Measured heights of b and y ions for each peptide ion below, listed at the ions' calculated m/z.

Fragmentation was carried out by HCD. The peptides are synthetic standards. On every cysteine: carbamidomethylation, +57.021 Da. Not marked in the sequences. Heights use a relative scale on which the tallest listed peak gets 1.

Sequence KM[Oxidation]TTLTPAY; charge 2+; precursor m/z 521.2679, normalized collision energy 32
860.455 [0.260] (b8)
692.365 [0.910] (b6)
591.317 [0.250] (b5)
478.233 [0.100] (b4)
451.219 [0.090] (y4)
395.212 [0.030] (b7^2)
377.185 [0.070] (b3)
350.171 [1.000] (y3)
346.686 [0.050] (b6^2)
296.162 [0.030] (b5^2)
276.138 [0.050] (b2)
253.118 [0.190] (y2)
182.081 [0.830] (y1)

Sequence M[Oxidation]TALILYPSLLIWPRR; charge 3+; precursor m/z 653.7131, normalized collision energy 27
906.548 [0.120] (y15^2)
856.025 [0.680] (y14^2)
820.506 [0.800] (y13^2)
763.964 [0.930] (y12^2)
707.422 [1.000] (y11^2)
659.380 [0.030] (b6)
650.880 [0.430] (y10^2)
614.352 [0.020] (y4)
569.348 [0.260] (y9^2)
546.296 [0.070] (b5)
433.212 [0.180] (b4)
428.273 [0.020] (y3)
320.127 [0.200] (b3)
249.090 [0.540] (b2)
175.119 [0.040] (y1)

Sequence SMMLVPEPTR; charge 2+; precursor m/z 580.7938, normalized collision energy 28
942.508 [0.120] (y8)
811.467 [0.160] (y7)
698.383 [0.220] (y6)
599.315 [1.000] (y5)
562.273 [0.050] (b5)
463.204 [0.180] (b4)
373.219 [0.050] (y3)
350.120 [0.250] (b3)
300.161 [0.030] (y5^2)
219.080 [0.150] (b2)
175.119 [0.020] (y1)

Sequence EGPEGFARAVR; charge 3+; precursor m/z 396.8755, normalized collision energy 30
530.288 [0.090] (y10^2)
501.778 [0.210] (y9^2)
453.251 [0.620] (y8^2)
388.730 [1.000] (y7^2)
360.219 [0.070] (y6^2)
345.224 [0.050] (y3)
286.685 [0.060] (y5^2)
284.124 [0.040] (b3)
274.187 [0.020] (y2)
251.166 [0.010] (y4^2)
187.071 [0.020] (b2)
175.119 [0.110] (y1)

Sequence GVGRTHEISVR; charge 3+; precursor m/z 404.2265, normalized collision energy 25
737.369 [0.022] (b7)
608.326 [0.087] (b6)
603.346 [0.196] (y5)
527.791 [1.000] (y9^2)
518.780 [0.043] (b10^2)
474.303 [0.261] (y4)
425.730 [0.043] (b8^2)
369.188 [0.304] (b7^2)
361.219 [0.217] (y3)
304.667 [0.196] (b6^2)
175.119 [0.065] (y1)
157.097 [0.043] (b2)

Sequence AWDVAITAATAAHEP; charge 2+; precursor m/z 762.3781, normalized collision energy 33
1266.632 [0.110] (y13)
1151.605 [0.170] (y12)
1052.537 [0.280] (y11)
981.500 [0.230] (y10)
868.416 [0.410] (y9)
767.368 [0.160] (y8)
696.331 [0.120] (y7)
656.340 [0.100] (b6)
625.294 [0.180] (y6)
543.256 [0.280] (b5)
524.246 [0.080] (y5)
472.219 [0.190] (b4)
453.209 [0.150] (y4)
382.172 [0.270] (y3)
373.151 [1.000] (b3)
258.124 [0.360] (b2)
116.071 [0.220] (y1)

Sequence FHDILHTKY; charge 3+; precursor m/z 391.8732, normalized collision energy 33
889.478 [0.070] (y7)
661.367 [0.170] (y5)
626.330 [0.140] (b5)
548.283 [0.380] (y4)
513.772 [0.130] (y8^2)
513.246 [0.360] (b4)
496.769 [0.030] (b8^2)
445.243 [0.060] (y7^2)
411.224 [0.340] (y3)
400.162 [1.000] (b3)
382.198 [0.080] (b6^2)
331.187 [0.030] (y5^2)
310.176 [0.410] (y2)
285.135 [0.930] (b2)
274.645 [0.240] (y4^2)
182.081 [0.510] (y1)

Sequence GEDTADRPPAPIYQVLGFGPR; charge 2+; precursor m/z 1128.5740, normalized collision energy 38
1780.886 [0.030] (b17)
1723.865 [0.020] (b16)
1610.781 [0.040] (b15)
1511.837 [1.000] (y14)
1414.784 [0.300] (y13)
1383.654 [0.060] (b13)
1317.731 [0.100] (y12)
1246.694 [0.460] (y11)
1220.591 [0.110] (b12)
1149.641 [0.040] (y10)
1036.557 [0.180] (y9)
1035.542 [0.140] (y19^2)
1010.454 [0.170] (b10)
978.029 [0.510] (y18^2)
927.505 [0.050] (y17^2)
891.986 [0.030] (y16^2)
873.494 [0.100] (y8)
842.364 [0.020] (b8)
834.473 [0.850] (y15^2)
756.422 [0.320] (y14^2)
745.436 [0.090] (y7)
745.311 [0.450] (b7)
692.331 [0.030] (b13^2)
646.367 [0.090] (y6)
623.851 [0.040] (y11^2)
610.799 [0.030] (b12^2)
589.210 [0.050] (b6)
554.257 [0.060] (b11^2)
533.283 [0.120] (y5)
505.731 [0.020] (b10^2)
474.183 [0.070] (b5)
403.146 [0.170] (b4)
329.193 [0.110] (y3)
302.098 [0.130] (b3)
272.172 [0.080] (y2)
187.071 [0.150] (b2)
175.119 [0.110] (y1)